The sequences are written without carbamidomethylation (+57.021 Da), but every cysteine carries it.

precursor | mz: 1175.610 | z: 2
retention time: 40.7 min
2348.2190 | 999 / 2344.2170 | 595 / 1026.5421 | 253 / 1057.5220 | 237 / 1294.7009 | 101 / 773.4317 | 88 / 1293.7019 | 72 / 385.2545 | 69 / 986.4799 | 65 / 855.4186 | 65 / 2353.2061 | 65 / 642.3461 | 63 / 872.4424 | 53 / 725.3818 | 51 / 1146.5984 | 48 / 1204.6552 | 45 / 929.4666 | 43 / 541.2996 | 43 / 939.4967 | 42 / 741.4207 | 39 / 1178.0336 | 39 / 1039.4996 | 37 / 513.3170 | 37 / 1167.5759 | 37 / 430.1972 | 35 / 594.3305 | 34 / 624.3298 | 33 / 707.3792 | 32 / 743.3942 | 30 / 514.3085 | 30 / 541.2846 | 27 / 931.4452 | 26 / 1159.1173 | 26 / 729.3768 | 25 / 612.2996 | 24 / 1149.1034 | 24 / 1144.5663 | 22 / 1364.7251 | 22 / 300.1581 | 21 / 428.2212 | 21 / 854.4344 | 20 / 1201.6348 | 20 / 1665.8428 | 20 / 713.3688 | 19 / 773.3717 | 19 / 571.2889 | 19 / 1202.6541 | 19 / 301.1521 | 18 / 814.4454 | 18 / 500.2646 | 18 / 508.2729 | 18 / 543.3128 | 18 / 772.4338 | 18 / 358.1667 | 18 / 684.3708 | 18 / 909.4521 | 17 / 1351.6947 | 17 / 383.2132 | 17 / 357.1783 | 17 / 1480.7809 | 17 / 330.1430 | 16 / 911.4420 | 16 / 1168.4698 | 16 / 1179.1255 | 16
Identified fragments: 385.2545 y3 | 513.3170 y4 | 741.4207 y6 | 1026.5421 y9 | 1293.7019 y12 | 1364.7251 y13 | 428.2212 b5 | 541.2996 b6 | 642.3461 b7 | 743.3942 b8 | 872.4424 b9 | 929.4666 b10 | 986.4799 b11 | 1057.5220 b12 | 624.3298 b7-H2O | 725.3818 b8-H2O | 854.4344 b9-H2O | 911.4420 b10-H2O | 1039.4996 b12-H2O | 357.1783 internal LDQ | 1294.7009 y12 M+1
Top candidate: ADAAVLTTEGGAPAVPMGLDQPLR
Reliability: firm, 98%
Alternative assignments: none
Mods: none; Formula: C101H168N28O34S; Calculated mass: 2349.1998 Da; Explained intensity: 33%; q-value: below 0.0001; Source protein: Trypsin-like peptidase (CCNA_00135, A0A0H3C3U5); Protein positions: 114-137; Measured neutral mass: 2349.205 Da

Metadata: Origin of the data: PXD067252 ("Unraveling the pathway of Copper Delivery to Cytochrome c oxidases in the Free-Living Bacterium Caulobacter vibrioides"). The sample was taken from Caulobacter vibrioides NA1000. Washed cell pellets lysed by pressure disruption with 0.01% SDS; FASP with DTT/iodoacetamide and overnight trypsin digestion; nanoElute C18 25 cm nano-LC coupled to timsTOF Pro, DDA-PASEF, Mascot search. Experimental condition: strain: NA1000; material: whole cells. Proteins were subjected to digestion with trypsin. Instrument: timsTOF Pro.